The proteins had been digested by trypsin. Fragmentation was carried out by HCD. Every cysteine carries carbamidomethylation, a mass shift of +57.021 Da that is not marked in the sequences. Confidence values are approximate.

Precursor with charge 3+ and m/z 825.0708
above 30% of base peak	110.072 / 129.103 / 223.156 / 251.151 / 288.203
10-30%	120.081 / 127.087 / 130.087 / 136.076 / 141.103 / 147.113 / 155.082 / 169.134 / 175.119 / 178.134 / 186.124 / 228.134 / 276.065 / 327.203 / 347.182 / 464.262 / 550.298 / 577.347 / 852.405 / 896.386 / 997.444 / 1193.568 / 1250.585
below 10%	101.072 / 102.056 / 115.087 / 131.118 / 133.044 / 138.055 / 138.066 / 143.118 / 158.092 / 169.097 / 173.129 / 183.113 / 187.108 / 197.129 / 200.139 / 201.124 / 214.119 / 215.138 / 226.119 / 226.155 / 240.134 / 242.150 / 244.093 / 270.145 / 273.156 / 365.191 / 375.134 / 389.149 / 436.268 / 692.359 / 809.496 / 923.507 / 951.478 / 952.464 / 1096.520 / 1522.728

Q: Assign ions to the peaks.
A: 110.072 -> immonium H, 120.081 -> immonium F, 127.087 -> internal-GP-CO, 133.044 -> immonium C(cam), 155.082 -> internal-GP, 158.092 -> y1-NH3, 169.097 -> internal-VS-H2O, 169.134 -> internal-PV-CO, 173.129 -> internal-VT-CO, 175.119 -> y1, 183.113 -> internal-VT-H2O, 186.124 -> internal-GK, 187.108 -> internal-VS, 197.129 -> internal-PV, 200.139 -> internal-LN-CO, 201.124 -> internal-VT, 214.119 -> internal-NV, 223.156 -> a2, 228.134 -> internal-LN, 251.151 -> b2, 273.156 -> internal-SGK, 276.065 -> internal-CD, 288.203 -> y2, 327.203 -> internal-LNV, 347.182 -> b3-H2O, 365.191 -> b3, 375.134 -> internal-CDV, 389.149 -> internal-LCD, 436.268 -> a4, 464.262 -> b4, 550.298 -> y4, 577.347 -> b5, 852.405 -> b7, 896.386 -> y7, 951.478 -> b8, 997.444 -> y8, 1096.520 -> y9, 1193.568 -> y10, 1250.585 -> y11, 1522.728 -> y14

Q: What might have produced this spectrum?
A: HLNVLCDVSGKGPVTACDFDLR - 99%